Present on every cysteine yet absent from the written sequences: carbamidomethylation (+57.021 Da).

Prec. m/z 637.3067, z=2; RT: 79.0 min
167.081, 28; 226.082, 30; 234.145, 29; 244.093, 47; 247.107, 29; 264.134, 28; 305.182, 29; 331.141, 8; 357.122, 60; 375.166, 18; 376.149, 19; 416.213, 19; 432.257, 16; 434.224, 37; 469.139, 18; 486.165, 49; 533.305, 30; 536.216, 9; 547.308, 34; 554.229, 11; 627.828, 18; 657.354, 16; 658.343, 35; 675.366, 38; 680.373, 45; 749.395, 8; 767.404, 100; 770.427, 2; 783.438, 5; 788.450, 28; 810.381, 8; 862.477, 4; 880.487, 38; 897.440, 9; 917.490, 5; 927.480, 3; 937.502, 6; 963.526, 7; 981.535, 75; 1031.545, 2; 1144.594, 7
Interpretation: (pyro)-QMNEIQIEASK
Confidence: near certain, 99%
Modified residues: cyclisation to pyroglutamate on the N-terminus; Molecular formula: C53H88N14O20S; Theoretical neutral mass: 1272.6020 Da; Error: -2.5 ppm; Explained intensity: 39%; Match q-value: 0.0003; Organism: Salmo salar; Order taken from the database: Q1-M2, S10-K11
Peaks accounted for:
- y2, 234.145
- y3, 305.182
- b3, 357.122
- y4-H2O, 416.213
- y4, 434.224
- b4-NH3, 469.139
- b4, 486.165
- y5, 547.308
- y6-H2O, 657.354
- y6-NH3, 658.343
- y6, 675.366
- y7, 788.450
- y8, 917.490
- y9, 1031.545
Probably mixed in: QYTLSFTGSIR (2+, m/z 636.83): y4 432.257, y5 533.305, y6 680.373, y7 767.404, y8 880.487, y9 981.535, y10 1144.594

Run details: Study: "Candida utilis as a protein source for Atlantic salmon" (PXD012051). Taxonomy: Salmo salar. Experimental condition: material: blood plasma. Digestion: trypsin. Instrument = Q Exactive.